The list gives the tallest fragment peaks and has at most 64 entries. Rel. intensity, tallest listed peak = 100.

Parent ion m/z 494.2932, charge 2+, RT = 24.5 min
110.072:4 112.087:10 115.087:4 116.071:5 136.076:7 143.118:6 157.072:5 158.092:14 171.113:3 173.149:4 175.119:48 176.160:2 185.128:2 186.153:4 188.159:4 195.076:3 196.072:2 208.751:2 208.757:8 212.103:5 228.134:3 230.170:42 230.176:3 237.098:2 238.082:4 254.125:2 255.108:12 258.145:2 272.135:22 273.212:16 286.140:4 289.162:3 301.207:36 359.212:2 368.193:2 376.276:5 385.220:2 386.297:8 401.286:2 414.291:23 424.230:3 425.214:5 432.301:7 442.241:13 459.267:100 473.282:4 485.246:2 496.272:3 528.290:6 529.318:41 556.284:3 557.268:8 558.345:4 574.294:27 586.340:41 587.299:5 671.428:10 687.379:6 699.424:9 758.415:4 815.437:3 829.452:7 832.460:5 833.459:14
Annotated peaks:
* 175.12 = y1 +R
* 289.16 = y2 +N
* 459.27 = y4 +GL
* 574.29 = y5 +D
* 687.38 = y6 +I
* 301.21 = b1 +[TMT6plex]-A
* 414.29 = b2 +I
* 529.32 = b3 +D
* 586.34 = b4 +G
* 699.42 = b5 +L
* 158.09 = y1-NH3
* 272.14 = y2-NH3
* 385.22 = y3-NH3
* 442.24 = y4-NH3
* 556.28 = y5-H2O
* 557.27 = y5-NH3
* 273.21 = a1
* 386.30 = a2
* 558.35 = a4
* 671.43 = a5
* 143.12 = internal GL-CO
* 171.11 = internal GL
* 228.13 = internal LN
* 286.14 = internal IDG
* 112.09 = imm R-NH3
* 230.17 = intact tag
First choice: [TMT6plex]-AIDGLNR
ID confidence: 99%
Other possibilities: none in contention
Modifications: a TMT 6/10/11-plex tag on the N-terminus
Calculated monoisotopic mass: 986.5712 Da
Matched intensity: 75%
Bond coverage: 6 of 6
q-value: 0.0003
Neutral mass: 986.572 Da
Order not shown by the fragments: none

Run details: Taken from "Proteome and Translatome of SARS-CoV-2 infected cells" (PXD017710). The origin of the sample is Homo sapiens. Conditions of this sample: run type: fraction series; material: cells; fraction: 3. Cleaved with trypsin. Precursors were fragmented using HCD; instrument: Q Exactive HF.